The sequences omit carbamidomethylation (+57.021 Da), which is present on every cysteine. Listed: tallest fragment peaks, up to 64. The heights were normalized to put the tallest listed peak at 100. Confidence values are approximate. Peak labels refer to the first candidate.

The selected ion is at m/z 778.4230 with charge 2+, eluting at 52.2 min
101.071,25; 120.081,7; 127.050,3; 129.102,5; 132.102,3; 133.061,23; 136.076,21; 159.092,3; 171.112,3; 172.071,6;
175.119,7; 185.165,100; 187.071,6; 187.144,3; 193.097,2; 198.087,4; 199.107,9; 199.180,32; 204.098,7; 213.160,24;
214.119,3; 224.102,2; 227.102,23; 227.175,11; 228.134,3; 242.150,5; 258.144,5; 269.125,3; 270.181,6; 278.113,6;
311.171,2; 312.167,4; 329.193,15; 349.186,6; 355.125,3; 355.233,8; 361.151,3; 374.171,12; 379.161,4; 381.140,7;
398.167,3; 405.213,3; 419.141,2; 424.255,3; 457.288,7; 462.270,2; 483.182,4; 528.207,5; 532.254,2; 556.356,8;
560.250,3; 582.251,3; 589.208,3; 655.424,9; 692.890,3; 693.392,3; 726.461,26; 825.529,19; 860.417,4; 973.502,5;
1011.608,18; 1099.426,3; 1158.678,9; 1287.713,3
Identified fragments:
m/z 120.081: imm. F
m/z 159.092: imm. W
m/z 172.071: b2
m/z 175.119: y1
m/z 269.125: b3
m/z 270.181: internal-VAV
m/z 312.167: y3-17
m/z 329.193: y3
m/z 374.171: internal-PEF
m/z 381.140: b4-17
m/z 398.167: b4
m/z 457.288: y4
m/z 528.207: b5-17
m/z 556.356: y5
m/z 560.250: internal-PEFW
m/z 655.424: y6
m/z 692.890: y12^2
m/z 693.392: y12^2 13C
m/z 726.461: y7
m/z 825.529: y8
m/z 1011.608: y9
m/z 1158.678: y10
m/z 1287.713: y11
Peptide call: GNPEFWVAVVKPGR
Match probability: 99%
Monoisotopic mass: 1554.8307 Da
Backbone bonds with an ion: 11 of 13
Protein match: Large ribosomal subunit protein uL16 (rplP, Q31L14)
Residues: 88-101
Observed mass: 1554.831 Da
Order not shown by the fragments: G1-N2, P12-G13

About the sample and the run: Sample species: Synechococcus elongatus PCC 7942 = FACHB-805. Peptides were produced with trypsin as the protease. MS used: Q Exactive.